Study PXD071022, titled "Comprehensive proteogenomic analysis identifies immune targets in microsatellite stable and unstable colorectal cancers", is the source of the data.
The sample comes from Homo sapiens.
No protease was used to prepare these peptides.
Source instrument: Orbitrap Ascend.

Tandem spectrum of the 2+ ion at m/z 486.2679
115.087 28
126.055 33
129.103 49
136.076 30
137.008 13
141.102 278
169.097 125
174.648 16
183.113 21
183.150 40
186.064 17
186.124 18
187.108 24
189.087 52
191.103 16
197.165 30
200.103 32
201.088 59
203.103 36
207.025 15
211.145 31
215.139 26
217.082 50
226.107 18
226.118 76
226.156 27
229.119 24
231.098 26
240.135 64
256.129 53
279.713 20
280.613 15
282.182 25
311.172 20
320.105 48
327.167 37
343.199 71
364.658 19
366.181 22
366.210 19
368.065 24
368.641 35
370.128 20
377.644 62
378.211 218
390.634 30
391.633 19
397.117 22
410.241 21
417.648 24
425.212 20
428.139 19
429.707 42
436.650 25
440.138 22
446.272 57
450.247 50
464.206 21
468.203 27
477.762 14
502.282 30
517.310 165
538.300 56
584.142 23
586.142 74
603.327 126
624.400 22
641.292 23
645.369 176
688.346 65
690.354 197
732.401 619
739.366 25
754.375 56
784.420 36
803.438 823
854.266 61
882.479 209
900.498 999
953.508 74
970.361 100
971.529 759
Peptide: APASQASLRA (confidence 99%)
PTMs: none; Share of listed intensity explained: 62%; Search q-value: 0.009; Protein match: Nuclear mitotic apparatus protein 1 (NUMA1, Q14980); Location: 1841-1850; Neutral mass: 970.521 Da
Identified fragments:
900.498	y9
803.438	y8
971.529	p
732.401	y7
141.102	a2
882.479	b9
645.369	y6
517.310	y5
169.097	b2
240.135	b3
446.272	y4
256.129	internal-PAS
327.167	b4
200.103	internal-QA